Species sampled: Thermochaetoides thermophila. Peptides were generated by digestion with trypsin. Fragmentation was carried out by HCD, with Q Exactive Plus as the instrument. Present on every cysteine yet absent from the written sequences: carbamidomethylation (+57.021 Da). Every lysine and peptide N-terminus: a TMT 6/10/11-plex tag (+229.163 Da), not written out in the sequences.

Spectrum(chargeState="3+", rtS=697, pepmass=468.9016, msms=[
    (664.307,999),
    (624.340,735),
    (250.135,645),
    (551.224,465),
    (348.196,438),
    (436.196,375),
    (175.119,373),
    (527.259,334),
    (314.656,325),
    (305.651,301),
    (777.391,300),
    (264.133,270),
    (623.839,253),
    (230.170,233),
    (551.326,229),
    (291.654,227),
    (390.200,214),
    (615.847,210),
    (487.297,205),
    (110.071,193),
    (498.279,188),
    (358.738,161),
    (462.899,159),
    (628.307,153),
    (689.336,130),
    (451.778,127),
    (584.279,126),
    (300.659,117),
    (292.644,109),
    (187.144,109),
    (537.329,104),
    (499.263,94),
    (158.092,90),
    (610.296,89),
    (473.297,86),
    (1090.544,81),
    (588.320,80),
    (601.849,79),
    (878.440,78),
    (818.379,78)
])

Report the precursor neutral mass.
1403.683 Da, found by subtracting 1.00728 from the m/z and multiplying the difference by 3.

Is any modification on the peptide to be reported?
Yes, report deamidation on N6.

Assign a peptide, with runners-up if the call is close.
1. CHTILN[+0.9840]CTR 99%

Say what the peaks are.
- immonium H, 110.071
- y1-NH3, 158.092
- y1, 175.119
- whole tag, 230.170
- b2(2+), 264.133
- b3-H2O(2+), 305.651
- b3(2+), 314.656
- b1, 390.200
- y3, 436.196
- precursor-H2O(3+), 462.899
- a2, 499.263
- b2, 527.259
- y4, 551.224
- b3-H2O, 610.296
- b3, 628.307
- y5, 664.307
- y6, 777.391
- y7, 878.440

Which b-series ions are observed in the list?
b1, b2 and b3.